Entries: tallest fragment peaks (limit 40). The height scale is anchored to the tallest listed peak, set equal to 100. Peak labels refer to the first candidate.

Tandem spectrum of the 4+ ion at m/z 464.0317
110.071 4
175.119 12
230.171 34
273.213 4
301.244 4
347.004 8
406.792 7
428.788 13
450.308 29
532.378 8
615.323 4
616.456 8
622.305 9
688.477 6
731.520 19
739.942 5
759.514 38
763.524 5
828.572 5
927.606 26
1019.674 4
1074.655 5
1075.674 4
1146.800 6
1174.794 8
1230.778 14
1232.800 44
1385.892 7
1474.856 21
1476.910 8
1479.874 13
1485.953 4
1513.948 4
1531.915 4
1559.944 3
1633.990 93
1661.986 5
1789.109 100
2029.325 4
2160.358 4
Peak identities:
175.119	y1
230.171	whole tag
615.323	y5
1174.794	b4-CH4SO
1385.892	b6-CH4SO
1476.910	y8
1513.948	b7-CH4SO
1559.944	b7-H2O
1661.986	b8-NH3
Proposed peptide: (tmt)-M(ox)K(tmt)FK(tmt)PNQTR
Chance of being right: 0.90
Other contenders: none
Modifications: a TMT 6/10/11-plex tag on the N-terminus, oxidation on M1, a TMT 6/10/11-plex tag on K2 and a TMT 6/10/11-plex tag on K4
Monoisotopic mass: 1852.0962 Da
Backbone bonds with an ion: 3 of 8
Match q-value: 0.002
Observed mass: 1852.098 Da
Order not fixed by the main ion series: K2-K4, P5-T8

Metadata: This one is from Homo sapiens. The sample: strain: iPSC line with NKX2-1 GFP and SFTPC tdTomato reporters; material: iPSC-derived alveolar epithelial type 2 cells; genotype: doxycycline-inducible KRAS G12D in AAVS1; extract: whole proteome; tmt mix: doxycycline vs vehicle. The protease here was trypsin. Instrument: Q Exactive HF-X. Fragment m/z values are singly charged equivalents where a charge could be assigned, and as recorded otherwise.